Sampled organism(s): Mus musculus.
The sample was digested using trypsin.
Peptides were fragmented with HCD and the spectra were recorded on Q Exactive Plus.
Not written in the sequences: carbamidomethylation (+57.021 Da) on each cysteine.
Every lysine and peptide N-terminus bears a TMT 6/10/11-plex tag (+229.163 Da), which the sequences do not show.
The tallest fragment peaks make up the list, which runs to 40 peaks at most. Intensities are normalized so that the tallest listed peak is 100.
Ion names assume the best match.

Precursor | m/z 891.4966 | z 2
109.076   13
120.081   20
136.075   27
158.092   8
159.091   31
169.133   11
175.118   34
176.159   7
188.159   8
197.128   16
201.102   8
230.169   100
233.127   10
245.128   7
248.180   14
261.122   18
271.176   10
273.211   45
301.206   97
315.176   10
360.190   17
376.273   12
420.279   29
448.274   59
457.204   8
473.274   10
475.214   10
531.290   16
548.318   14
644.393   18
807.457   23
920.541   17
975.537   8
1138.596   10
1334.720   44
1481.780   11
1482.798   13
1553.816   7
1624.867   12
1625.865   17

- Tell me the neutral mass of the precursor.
  Computed: 1780.979 Da. Method: (m/z − 1.00728) × 2.

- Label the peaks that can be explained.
  whole tag	230.169
b_1	301.206
b_2	448.274
a_1	273.211
y_10	1334.720
y_1	175.118
imm. W	159.091
a_2	420.279
imm. Y	136.075
b_5	807.457
imm. F	120.081
b_4	644.393
int(PY)	261.122
b_6	920.541
int(PVY)	360.190
int(PV)	197.128
y_4-NH3	531.290
y_4	548.318
int(PV-CO)	169.133
y_11	1481.780
int(PVYL)	473.274
y_8	1138.596
y_2-NH3	271.176
int(PY-CO)	233.127
y_1-NH3	158.092
y_7	975.537
int(FP)	245.128

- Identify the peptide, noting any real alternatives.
  #1 AFPVYLWQPYLR, probability 0.99

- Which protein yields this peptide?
  Protein Niban 1 (Niban1, Q3UW53), residues 160 to 171.